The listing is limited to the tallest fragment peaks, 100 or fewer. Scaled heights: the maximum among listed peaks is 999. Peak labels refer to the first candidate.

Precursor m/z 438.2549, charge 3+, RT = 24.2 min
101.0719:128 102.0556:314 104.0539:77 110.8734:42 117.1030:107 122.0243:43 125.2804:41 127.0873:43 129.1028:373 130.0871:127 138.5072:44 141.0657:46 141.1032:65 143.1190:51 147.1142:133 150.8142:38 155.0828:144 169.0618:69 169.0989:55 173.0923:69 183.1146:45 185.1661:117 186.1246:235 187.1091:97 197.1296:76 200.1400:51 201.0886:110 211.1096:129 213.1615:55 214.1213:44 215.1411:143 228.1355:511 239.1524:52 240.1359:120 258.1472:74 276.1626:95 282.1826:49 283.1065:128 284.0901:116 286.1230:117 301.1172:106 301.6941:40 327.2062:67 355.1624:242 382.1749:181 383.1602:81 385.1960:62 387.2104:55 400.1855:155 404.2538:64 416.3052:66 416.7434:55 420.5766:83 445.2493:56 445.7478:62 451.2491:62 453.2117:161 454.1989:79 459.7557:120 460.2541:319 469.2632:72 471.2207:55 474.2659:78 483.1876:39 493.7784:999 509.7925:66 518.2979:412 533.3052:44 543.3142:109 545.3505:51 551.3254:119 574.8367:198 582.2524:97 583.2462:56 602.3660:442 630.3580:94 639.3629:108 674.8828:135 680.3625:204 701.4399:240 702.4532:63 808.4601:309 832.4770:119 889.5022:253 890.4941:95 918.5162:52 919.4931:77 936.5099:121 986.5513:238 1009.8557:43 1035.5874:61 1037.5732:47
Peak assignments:
m/z 493.78: y9++
m/z 228.14: b2
m/z 602.37: y5
m/z 129.10: y1-H2O
m/z 102.06: imm. E
m/z 889.50: y8
m/z 701.44: y6
m/z 986.55: y9
m/z 147.11: y1
m/z 211.11: b2-NH3
m/z 130.09: y1-NH3
m/z 832.48: y7
m/z 286.12: int PGM
m/z 543.31: y10++
m/z 104.05: imm. M
m/z 327.21: b3
m/z 416.31: y3
m/z 445.75: y8++ M+1
m/z 385.20: int VPGM
m/z 445.25: y8++
m/z 416.74: y7++
m/z 545.35: y4
m/z 200.14: a2
Suggested sequence: INVPGMVGELRK
Reliability: 99%
Alternative assignments: none
Modified residues: none
Theoretical neutral mass: 1311.7333 Da
Matched intensity: 40%
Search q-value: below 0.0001
Protein match: Lactate utilization protein B (DEACI_1100, A0A8S0XVQ3)
Location: 384-395
Further peaks fit a co-eluting peptide: QGDVAEIVQKEFKEK, charge 4, m/z 437.74; its peaks: b3 301.12, b4 400.19, y3 404.25, b5 471.22, y4 551.33, y5 680.36, y6 808.46, y8 1035.59

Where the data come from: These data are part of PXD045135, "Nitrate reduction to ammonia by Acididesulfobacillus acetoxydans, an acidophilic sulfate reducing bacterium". Sample: Acididesulfobacillus acetoxydans. Recorded for this sample: strain: DSM 29876; material: cells; medium: anoxic basal medium with glycerol and yeast extract; time: mid-exponential phase; treatment: nitrate as electron acceptor (20 mM nitrate). Protease used: trypsin. Data were collected with HCD fragmentation on Orbitrap Exploris 480.